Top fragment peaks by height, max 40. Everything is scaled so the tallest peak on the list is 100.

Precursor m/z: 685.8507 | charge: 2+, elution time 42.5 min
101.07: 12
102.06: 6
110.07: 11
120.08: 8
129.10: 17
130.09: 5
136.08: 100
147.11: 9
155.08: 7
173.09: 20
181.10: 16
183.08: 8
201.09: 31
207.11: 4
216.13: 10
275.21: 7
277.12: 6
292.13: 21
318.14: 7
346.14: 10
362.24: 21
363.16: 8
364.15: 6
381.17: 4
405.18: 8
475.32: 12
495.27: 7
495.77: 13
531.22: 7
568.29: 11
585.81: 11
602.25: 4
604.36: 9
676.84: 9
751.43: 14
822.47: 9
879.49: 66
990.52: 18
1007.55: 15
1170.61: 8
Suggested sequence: EAYQGAFEISKK
Probability correct: 99%
Elemental formula: C62H95N15O20
Calculated mass: 1369.6878 Da
Mass error: -0.7 ppm
Matched intensity: 90%
Observed mass: 1369.687 Da
Order not shown by the fragments: E1-A2
Identified fragments:
Imm-Q: 101.07
a1: 102.06
Imm-F: 120.08
y1-H2O: 129.10
y1-NH3: 130.09
Imm-Y: 136.08
y1: 147.11
a2: 173.09
b2-H2O: 183.08
b2: 201.09
int. SK: 216.13
y2: 275.21
int. FE: 277.12
int. YQ: 292.13
b3-H2O: 346.14
y3: 362.24
int. AYQ: 363.16
b3: 364.15
int. GAFE: 405.18
y4: 475.32
y9-H2O^2+: 495.27
y9-NH3^2+: 495.77
b5-H2O: 531.22
y10^2+: 585.81
b6-H2O: 602.25
y5: 604.36
p-H2O^2+: 676.84
y6: 751.43
y7: 822.47
y8: 879.49
y9-NH3: 990.52
y9: 1007.55
y10: 1170.61

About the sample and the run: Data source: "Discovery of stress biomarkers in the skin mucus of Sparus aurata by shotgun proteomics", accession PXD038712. The analysed material came from Sparus aurata. Conditions of this sample: material: skin mucus; treatment: hypoxia. Protein cleavage by trypsin. The instrument in this experiment was Q Exactive.